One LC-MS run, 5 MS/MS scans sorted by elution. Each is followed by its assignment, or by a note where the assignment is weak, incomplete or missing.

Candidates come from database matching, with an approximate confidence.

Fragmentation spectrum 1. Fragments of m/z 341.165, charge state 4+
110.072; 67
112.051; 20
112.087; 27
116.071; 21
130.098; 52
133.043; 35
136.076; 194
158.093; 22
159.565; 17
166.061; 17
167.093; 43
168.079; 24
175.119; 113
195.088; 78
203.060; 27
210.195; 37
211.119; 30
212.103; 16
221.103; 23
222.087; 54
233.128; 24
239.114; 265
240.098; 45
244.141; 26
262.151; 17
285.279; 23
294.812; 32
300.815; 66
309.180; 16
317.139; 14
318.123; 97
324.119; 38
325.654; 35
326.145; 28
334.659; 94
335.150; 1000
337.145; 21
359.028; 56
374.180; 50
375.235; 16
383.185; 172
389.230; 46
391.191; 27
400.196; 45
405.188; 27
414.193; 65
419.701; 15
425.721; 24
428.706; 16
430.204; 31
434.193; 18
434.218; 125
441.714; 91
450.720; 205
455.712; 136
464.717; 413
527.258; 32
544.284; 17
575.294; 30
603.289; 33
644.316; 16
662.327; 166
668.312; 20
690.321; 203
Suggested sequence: THSGERPYVC[+57.0215]R
Confidence in the match: very strong, 99%
Modifications: carbamidomethylation on C10
Explained peaks: {"335.150": "y_2", "464.717": "b_8++", "239.114": "b_2", "136.076": "immonium Y", "383.185": "b_7++", "455.712": "b_8-H2O++", "434.218": "y_3", "175.119": "y_1", "318.123": "y_2-NH3", "334.659": "b_6++", "110.072": "immonium H", "374.180": "b_7-H2O++", "133.043": "immonium C(cam)", "325.654": "b_6-H2O++", "430.204": "internal SGER", "211.119": "a_2", "326.145": "b_3", "112.087": "immonium R-NH3", "425.721": "y_6++", "168.079": "y_2++", "221.103": "b_2-H2O", "158.093": "y_1-NH3", "668.312": "b_6", "159.565": "y_2-NH3++", "317.139": "y_2-H2O"}

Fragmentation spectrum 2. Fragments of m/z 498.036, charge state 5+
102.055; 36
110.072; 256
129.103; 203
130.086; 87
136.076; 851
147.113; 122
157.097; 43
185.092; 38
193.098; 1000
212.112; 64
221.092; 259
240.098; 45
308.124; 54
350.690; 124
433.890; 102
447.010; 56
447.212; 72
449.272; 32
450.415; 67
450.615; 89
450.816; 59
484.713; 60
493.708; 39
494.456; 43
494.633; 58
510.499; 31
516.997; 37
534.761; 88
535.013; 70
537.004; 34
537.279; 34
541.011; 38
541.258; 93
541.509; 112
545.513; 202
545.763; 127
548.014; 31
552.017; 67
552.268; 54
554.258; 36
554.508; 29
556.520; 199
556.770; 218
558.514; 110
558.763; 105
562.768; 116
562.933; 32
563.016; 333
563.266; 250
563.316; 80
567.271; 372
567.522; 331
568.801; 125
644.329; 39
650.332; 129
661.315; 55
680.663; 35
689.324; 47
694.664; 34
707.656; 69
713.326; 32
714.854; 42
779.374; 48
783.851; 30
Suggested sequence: GYSPTHREEEYGKNHHNSSKK via the M+1 peak
Confidence in the match: strong, 90%
Modifications: none
Taxon: Homo sapiens
Explained peaks: {"193.098": "a_2", "136.076": "immonium Y", "221.092": "b_2", "110.072": "immonium H", "563.266": "y_14+++ isotope", "129.103": "y_1-H2O", "650.332": "y_11++", "568.801": "y_10++", "350.690": "y_6++", "147.113": "y_1", "433.890": "y_11+++", "130.086": "y_1-NH3", "563.316": "y_5", "308.124": "b_3", "779.374": "y_13++", "157.097": "internal SP-CO", "714.854": "y_12++", "185.092": "internal SP", "102.055": "immonium E", "562.933": "y_14+++", "449.272": "y_4"}

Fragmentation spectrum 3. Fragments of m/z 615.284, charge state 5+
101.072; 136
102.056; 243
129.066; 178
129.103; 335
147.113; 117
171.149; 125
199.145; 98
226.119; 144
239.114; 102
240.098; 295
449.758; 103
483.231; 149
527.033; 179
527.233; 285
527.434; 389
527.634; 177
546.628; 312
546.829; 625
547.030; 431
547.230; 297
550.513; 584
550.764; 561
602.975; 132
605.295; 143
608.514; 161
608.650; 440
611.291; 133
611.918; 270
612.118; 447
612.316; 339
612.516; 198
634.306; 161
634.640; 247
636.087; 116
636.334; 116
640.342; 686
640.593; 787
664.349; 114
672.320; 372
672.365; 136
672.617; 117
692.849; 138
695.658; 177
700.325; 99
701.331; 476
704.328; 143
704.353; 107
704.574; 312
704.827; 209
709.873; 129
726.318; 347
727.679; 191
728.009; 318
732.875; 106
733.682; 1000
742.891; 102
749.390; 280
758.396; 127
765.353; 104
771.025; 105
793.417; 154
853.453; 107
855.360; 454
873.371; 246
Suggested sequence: EQSRQDEPSNSNQEINSDDRRPQWR via the M+1 peak
Confidence in the match: weak, 55%
Alternative assignments: EQSRQDEPSN[+0.9840]SNQEINSDDRRPQWR - very weak, 10%; EQSRQDEPSNSN[+0.9840]QEINSDDRRPQWR - very weak, 10%; EQSRQDEPSNSNQEIN[+0.9840]SDDRRPQWR - very weak, 5%
Taxon: Homo sapiens
Explained peaks (top candidate): {"733.682": "y_18+++", "701.331": "y_17+++", "855.360": "b_7-H2O", "672.320": "y_16+++", "726.318": "b_6-H2O", "240.098": "b_2-H2O", "634.640": "y_15+++ isotope", "873.371": "b_7", "102.056": "a_1", "634.306": "y_15+++", "483.231": "b_4-H2O", "605.295": "y_14+++", "101.072": "immonium Q", "611.291": "b_5-H2O", "449.758": "y_6++"}

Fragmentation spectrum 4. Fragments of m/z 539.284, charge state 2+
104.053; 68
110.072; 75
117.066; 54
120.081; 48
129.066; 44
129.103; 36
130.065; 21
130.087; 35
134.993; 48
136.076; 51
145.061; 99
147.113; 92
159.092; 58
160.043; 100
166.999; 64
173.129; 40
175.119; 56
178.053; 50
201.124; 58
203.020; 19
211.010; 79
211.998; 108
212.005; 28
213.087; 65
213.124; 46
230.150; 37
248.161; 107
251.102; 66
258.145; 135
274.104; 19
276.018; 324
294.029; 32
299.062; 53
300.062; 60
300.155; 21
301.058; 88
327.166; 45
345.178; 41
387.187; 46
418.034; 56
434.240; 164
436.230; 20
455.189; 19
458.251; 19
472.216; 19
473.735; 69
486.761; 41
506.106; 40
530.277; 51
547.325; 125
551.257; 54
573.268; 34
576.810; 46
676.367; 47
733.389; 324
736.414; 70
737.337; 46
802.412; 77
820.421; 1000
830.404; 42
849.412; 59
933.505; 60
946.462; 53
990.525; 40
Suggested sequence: SGLSGEIWTK
Confidence in the match: very strong, 99%
Modifications: none
Taxon: Homo sapiens
Explained peaks: {"820.421": "y_7", "733.389": "y_6", "434.240": "y_3", "258.145": "b_3", "547.325": "y_4", "248.161": "y_2", "145.061": "b_2", "147.113": "y_1", "802.412": "y_7-H2O", "933.505": "y_8", "201.124": "internal LS", "159.092": "immonium W", "117.066": "a_2", "530.277": "parent-H2O++", "676.367": "y_5", "387.187": "internal LSGE", "327.166": "b_4-H2O", "830.404": "b_8", "345.178": "b_4", "486.761": "y_9-H2O++", "173.129": "internal LS-CO", "990.525": "y_9", "230.150": "a_3", "129.103": "y_1-H2O", "130.087": "y_1-NH3", "300.155": "internal GEI", "458.251": "y_8-H2O++", "274.104": "internal SGE"}

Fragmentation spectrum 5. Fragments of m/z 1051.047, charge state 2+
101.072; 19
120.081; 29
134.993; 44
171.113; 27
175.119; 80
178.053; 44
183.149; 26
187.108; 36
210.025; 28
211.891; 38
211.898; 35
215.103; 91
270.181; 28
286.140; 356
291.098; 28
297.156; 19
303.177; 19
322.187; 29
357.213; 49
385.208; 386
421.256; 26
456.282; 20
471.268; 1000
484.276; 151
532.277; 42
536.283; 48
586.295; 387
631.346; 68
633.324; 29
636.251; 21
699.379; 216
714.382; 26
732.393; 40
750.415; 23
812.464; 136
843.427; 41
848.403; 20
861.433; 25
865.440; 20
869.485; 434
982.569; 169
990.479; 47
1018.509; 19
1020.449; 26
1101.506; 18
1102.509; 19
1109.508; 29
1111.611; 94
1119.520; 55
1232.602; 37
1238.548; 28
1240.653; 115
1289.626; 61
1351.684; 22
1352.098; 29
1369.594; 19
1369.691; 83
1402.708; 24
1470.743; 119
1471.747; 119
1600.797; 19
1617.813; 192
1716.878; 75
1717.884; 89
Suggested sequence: DVAVVFTEEELGLLDPAQR
Confidence in the match: very strong, 99%
Modifications: none
Explained peaks: {"471.268": "y_4", "869.485": "y_8", "586.295": "y_5", "385.208": "b_4", "286.140": "b_3", "699.379": "y_6", "1617.813": "y_14", "982.569": "y_9", "484.276": "b_5", "812.464": "y_7", "1471.747": "y_13 isotope", "1470.743": "y_13", "1240.653": "y_11", "1111.611": "y_10", "215.103": "b_2", "1717.884": "y_15 isotope", "1369.691": "y_12", "175.119": "y_1", "1716.878": "y_15", "631.346": "b_6", "1289.626": "b_12", "1119.520": "b_10", "357.213": "a_4", "990.479": "b_9", "843.427": "b_8-H2O", "732.393": "b_7", "1232.602": "b_11", "187.108": "a_2", "120.081": "immonium F", "270.181": "internal VAV", "171.113": "internal VA", "714.382": "b_7-H2O", "861.433": "b_8", "1402.708": "b_13", "1351.684": "y_12-H2O", "456.282": "a_5", "1600.797": "y_14-NH3", "1102.509": "b_10-H2O isotope", "303.177": "y_2", "297.156": "internal PAQ", "101.072": "immonium Q", "1101.506": "b_10-H2O"}

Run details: The sample comes from Homo sapiens. Deep site-specific mapping of SUMO2/3 acceptor lysines in human U2OS cells using a lysine-deficient (K0) SUMO enrichment strategy, with analysis of co-modification by phosphorylation and other PTMs. Replicate preparations in several series were analysed both unfractionated and as peptide fractions. Conditions of this sample: strain: U2OS; material: cells; method: Q Exactive HF; fraction: F2. The protein sample was treated with trypsin for digestion. Fragment ions were generated by HCD.